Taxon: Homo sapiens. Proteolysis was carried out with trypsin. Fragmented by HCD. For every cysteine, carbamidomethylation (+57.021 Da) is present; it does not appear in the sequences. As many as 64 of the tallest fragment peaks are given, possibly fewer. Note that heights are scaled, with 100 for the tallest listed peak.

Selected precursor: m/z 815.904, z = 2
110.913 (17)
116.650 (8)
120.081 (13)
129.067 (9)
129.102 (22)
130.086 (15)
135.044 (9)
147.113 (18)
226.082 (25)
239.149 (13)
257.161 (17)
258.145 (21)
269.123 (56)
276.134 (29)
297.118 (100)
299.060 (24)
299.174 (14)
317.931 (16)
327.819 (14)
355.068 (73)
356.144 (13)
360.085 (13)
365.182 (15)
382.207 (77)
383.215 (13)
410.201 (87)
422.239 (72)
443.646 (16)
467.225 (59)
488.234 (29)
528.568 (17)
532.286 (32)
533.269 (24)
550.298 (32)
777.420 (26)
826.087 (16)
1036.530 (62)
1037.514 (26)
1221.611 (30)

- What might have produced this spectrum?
  [-17.0265]-QNALGQMQNIQFQK (99%)

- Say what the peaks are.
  {"F immonium": 120.081, "y1-H2O": 129.102, "y1-NH3": 130.086, "y1": 147.113, "b2": 226.082, "y2-H2O": 257.161, "y2-NH3": 258.145, "a3": 269.123, "QF internal": 276.134, "b3": 297.118, "a4": 382.207, "b4": 410.201, "y3": 422.239, "b5": 467.225, "y4-H2O": 532.286, "y4-NH3": 533.269, "y4": 550.298, "y6": 777.420, "y8": 1036.530, "y10": 1221.611}

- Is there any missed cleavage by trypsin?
  The peptide contains none.